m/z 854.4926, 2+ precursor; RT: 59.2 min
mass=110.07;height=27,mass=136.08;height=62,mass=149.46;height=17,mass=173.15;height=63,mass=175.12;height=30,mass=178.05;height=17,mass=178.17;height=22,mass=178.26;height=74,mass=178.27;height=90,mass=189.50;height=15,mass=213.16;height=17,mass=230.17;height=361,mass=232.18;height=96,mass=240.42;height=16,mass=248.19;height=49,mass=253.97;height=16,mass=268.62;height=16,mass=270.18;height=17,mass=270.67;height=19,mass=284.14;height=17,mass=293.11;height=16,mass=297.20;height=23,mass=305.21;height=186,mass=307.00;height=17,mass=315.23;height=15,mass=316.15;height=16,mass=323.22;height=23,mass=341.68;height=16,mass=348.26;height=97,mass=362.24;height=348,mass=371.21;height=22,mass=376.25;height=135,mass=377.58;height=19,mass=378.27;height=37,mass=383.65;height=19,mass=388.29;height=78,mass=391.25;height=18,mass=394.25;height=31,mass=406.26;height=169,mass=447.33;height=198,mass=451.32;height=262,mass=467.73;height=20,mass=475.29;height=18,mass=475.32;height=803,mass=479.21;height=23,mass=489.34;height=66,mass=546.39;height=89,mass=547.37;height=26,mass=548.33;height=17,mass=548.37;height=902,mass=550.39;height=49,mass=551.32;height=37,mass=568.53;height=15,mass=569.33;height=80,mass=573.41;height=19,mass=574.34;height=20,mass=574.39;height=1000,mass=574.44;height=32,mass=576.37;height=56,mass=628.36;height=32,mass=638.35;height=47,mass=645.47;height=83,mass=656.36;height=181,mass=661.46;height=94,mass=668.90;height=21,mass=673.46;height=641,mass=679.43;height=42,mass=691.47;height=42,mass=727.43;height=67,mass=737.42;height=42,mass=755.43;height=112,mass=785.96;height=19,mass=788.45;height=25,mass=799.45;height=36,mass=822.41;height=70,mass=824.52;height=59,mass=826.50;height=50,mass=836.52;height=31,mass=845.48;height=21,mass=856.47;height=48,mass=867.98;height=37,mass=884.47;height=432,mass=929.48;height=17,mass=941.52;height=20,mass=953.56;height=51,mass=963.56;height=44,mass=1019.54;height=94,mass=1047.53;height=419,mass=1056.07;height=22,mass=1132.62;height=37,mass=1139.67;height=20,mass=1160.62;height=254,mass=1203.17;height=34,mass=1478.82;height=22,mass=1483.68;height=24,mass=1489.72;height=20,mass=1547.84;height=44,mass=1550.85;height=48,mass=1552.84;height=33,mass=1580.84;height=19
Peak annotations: {"y1": 451.32, "y2": 548.37, "y3": 661.46, "y4": 824.52, "y5": 953.56, "y7": 1139.67, "b1": 406.26, "b2": 569.33, "b3": 656.36, "b4": 755.43, "b5": 884.47, "b6": 1047.53, "b7": 1160.62, "b2-H2O": 551.32, "b3-H2O": 638.35, "b4-H2O": 737.42, "a1": 378.27, "a3": 628.36, "a4": 727.43, "a5": 856.47, "a6": 1019.54, "a7": 1132.62, "internal SVE": 316.15, "internal YSVE": 479.21, "imm. Y": 136.08, "intact tag": 305.21}
Proposed peptides:
#1 (+304.21)-TYSVEYLPK(+304.21) - 0.99
Elemental formula: C68[13C]14H128N12[15N]4O22 | Calculated mass: 1706.9740 Da | Precursor error: -2.0 ppm | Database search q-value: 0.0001 | Protein's organism: Mus musculus

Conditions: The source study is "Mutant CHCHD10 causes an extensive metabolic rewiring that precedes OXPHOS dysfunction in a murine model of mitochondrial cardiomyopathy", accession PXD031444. The biological source of the sample is Mus musculus. Conditions of this sample: material: heart. Proteins were cut into peptides with trypsin. Fragmentation was carried out by HCD, with Orbitrap Fusion Lumos as the instrument.